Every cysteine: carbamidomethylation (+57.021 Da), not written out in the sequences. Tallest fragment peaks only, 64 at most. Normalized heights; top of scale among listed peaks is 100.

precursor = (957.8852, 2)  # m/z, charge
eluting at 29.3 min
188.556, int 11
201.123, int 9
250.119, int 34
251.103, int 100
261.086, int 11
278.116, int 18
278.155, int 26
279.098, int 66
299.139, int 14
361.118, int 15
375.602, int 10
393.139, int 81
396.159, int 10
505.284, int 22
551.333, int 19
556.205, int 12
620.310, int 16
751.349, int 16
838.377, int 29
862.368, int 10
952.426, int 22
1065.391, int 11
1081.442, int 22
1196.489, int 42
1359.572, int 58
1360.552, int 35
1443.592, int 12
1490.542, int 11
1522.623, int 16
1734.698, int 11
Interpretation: DYNYYDENSMDNIMK
Match confidence: confident, 99%
PTMs: none
Formula: C81H115N19O31S2
Theoretical neutral mass: 1913.7448 Da
Share of listed intensity explained: 76%
Bonds covered: 10 of 14
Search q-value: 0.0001
Order not shown by the fragments: D1-Y2, D6-E7, N12-I13, M14-K15
Peak annotations: 250.119 is int YN-CO; 251.103 is a2; 261.086 is b2-H2O; 278.116 is int YN; 278.155 is y2; 279.098 is b2; 361.118 is int MDN; 393.139 is b3; 505.284 is y4; 556.205 is b4; 620.310 is y5; 751.349 is y6; 838.377 is y7; 952.426 is y8; 1196.489 is y10; 1359.572 is y11; 1522.623 is y12

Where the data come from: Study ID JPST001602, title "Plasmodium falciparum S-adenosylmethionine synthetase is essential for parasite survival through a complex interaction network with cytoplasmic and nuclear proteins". Experimental condition: organism: Plasmodium falciparum; strain: NF54; extract: streptavidin pull-down of biotinylated proteins; method: nanoLC-MS/MS Orbitrap Exploris 480 DDA positive mode. Digestion protease: trypsin. The experiment used HCD for fragmentation.